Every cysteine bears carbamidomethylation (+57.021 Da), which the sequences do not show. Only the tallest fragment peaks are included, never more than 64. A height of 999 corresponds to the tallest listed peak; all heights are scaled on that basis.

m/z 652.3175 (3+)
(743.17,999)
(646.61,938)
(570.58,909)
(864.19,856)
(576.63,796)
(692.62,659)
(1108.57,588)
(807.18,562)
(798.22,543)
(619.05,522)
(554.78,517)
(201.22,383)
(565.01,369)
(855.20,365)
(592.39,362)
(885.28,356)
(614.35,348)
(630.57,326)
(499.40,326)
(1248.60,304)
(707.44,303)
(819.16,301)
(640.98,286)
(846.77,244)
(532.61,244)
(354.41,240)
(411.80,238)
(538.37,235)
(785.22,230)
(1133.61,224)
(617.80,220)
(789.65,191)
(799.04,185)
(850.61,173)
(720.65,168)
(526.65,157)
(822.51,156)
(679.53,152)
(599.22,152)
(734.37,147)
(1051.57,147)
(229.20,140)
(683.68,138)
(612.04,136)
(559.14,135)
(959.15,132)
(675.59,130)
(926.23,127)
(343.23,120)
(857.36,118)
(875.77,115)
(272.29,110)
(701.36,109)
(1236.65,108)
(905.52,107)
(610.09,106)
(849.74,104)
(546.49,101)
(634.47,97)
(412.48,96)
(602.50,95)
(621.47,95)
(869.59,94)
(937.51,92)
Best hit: DLNQTFKGNDDHANLPR (0.99)
Mods: none; Molecular formula: C82H127N27O29; Error: +0.7 ppm; Intensity explained: 56%; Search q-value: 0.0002
Peaks accounted for:
272.29 y2
499.40 y4
707.44 y6
354.41 y6++
822.51 y7
411.80 y7++
937.51 y8
1051.57 y9
526.65 y9++
1108.57 y10
554.78 y10++
1236.65 y11
619.05 y11++
692.62 y12++
743.17 y13++
807.18 y14++
538.37 y14+++
864.19 y15++
576.63 y15+++
614.35 y16+++
229.20 b2
343.23 b3
1133.61 b10
1248.60 b11
701.36 b6-H2O
201.22 a2
646.61 p-H2O+++

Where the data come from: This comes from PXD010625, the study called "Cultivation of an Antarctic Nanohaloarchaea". Sample conditions: run type: fraction series; organism: Candidatus Nanohaloarchaeum antarcticus with Halorubrum lacusprofundi (enrichment co-culture); material: cells (whole cell protein extract); extract: SDS-PAGE gel slice, in-gel trypsin digest; fraction: gel slice 52-95 kDa. Digest: trypsin. Recorded on Orbitrap Fusion Lumos. Expect fragment mass errors of up to 0.5 m/z.